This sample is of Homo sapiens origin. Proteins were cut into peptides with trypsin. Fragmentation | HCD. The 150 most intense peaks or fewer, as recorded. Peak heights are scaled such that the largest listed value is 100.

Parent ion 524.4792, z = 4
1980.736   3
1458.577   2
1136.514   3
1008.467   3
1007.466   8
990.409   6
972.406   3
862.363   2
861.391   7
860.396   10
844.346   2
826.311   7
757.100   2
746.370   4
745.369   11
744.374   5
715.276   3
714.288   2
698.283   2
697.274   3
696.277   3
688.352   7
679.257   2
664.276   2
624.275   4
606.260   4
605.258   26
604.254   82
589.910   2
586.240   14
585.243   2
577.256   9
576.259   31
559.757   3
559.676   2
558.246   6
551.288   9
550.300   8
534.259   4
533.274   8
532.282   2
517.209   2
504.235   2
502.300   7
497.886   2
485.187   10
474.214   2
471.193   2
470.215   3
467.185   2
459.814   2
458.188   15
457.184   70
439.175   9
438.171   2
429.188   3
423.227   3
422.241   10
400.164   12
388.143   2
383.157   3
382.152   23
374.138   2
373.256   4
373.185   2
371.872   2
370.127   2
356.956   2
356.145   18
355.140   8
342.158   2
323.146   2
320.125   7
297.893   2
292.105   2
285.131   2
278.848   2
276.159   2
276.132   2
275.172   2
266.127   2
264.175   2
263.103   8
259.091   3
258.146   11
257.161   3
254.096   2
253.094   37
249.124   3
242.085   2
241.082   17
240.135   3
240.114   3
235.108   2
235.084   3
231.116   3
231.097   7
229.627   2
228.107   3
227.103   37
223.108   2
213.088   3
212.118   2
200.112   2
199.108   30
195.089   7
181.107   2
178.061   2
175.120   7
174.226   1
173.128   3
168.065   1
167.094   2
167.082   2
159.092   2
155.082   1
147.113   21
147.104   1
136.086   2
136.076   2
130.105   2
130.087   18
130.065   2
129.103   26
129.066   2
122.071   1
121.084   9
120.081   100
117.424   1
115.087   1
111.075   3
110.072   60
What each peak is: 147.113: y1, 276.159: y2, 423.227: y3, 212.118: y3++, 551.288: y4, 688.352: y5, 745.369: y6, 373.185: y6++, 249.124: y6+++, 860.396: y7, 1007.466: y8, 504.235: y8++, 1136.514: y9, 497.886: y12+++, 253.094: b2, 400.164: b3, 457.184: b4, 604.254: b5, 129.103: y1-H2O, 130.087: y1-NH3, 258.146: y2-H2O, 533.274: y4-H2O, 534.259: y4-NH3, 559.757: y9-H2O++, 624.275: y10-H2O++, 235.084: b2-H2O, 382.152: b3-H2O, 439.175: b4-H2O, 586.240: b5-H2O, 342.158: b6-H2O++, 471.193: b8-H2O++, 429.188: a4, 576.259: a5, 167.094: int(GH-CO), 195.089: int(GH), 199.108: int(PE-CO), 227.103: int(PE), 235.108: int(DF-CO), 263.103: int(DF), 266.127: int(HQ), 320.125: int(DFG), 323.146: int(GHQ), 356.145: int(PEE), 470.215: int(GHQF), 110.072: imm. H, 120.081: imm. F, 111.075: imm. H isotope, 121.084: imm. F isotope, 130.105: y1-H2O isotope, 200.112: int(PE-CO) isotope, 228.107: int(PE) isotope, 254.096: b2 isotope, 383.157: b3-H2O isotope, 458.188: b4 isotope, 605.258: b5 isotope, 606.260: b5 2nd isotope, 746.370: y6 isotope, 861.391: y7 isotope, 1008.467: y8 isotope
Top hit: HDFGFPEEEFDGHQFQ[Deamidated]K
Match confidence: likely
Competing matches: HDFGFPEEEFDGHQ[Deamidated]FQK [unlikely]
Too few site-determining ions to place the modification firmly.
From protein: Interferon alpha-4 (IFNA4, P05014)
Protein positions: 57-73
Neutral mass: 2093.888 Da